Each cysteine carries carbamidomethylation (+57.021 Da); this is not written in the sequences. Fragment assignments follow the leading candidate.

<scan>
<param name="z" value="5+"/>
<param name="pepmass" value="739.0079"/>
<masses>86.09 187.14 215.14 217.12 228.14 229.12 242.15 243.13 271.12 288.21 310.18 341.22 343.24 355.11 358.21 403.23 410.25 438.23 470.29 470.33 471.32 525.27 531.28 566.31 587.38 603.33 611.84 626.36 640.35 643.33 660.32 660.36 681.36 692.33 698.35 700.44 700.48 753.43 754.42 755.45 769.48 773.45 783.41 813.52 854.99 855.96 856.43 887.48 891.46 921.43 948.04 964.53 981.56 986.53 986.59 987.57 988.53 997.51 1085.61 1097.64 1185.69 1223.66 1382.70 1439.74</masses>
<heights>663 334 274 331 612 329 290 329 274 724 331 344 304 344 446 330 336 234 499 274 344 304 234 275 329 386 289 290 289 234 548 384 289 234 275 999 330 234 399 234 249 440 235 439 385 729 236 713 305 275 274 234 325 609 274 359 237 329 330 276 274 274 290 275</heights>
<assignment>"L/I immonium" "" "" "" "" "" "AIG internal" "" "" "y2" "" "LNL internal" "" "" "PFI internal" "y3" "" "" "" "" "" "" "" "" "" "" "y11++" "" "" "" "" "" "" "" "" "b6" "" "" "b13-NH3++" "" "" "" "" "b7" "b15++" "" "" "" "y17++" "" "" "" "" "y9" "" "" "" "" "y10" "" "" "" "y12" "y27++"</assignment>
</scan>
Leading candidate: KLTPFIIQENLNLALNSASAIGCHVVNIGAEDLR [90%]
Mods: only the fixed ones | Molecular formula: C162H268N46O50S | Calculated mass: 3689.9563 Da | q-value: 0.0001 | From protein: Plastin-3 (PLS3, P13797) | Location: 187-220 | Order not fixed by the main ion series: K1-I6, Q8-L15, N16-S17, A18-G22, V26-E31, L33-R34

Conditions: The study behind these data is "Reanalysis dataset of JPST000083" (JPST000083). The sample comes from Homo sapiens. Conditions of this sample: strain: 414C2 induced pluripotent stem cell line; material: cells. Proteins were proteolysed with trypsin. Mass spectrometer used: TripleTOF 5600.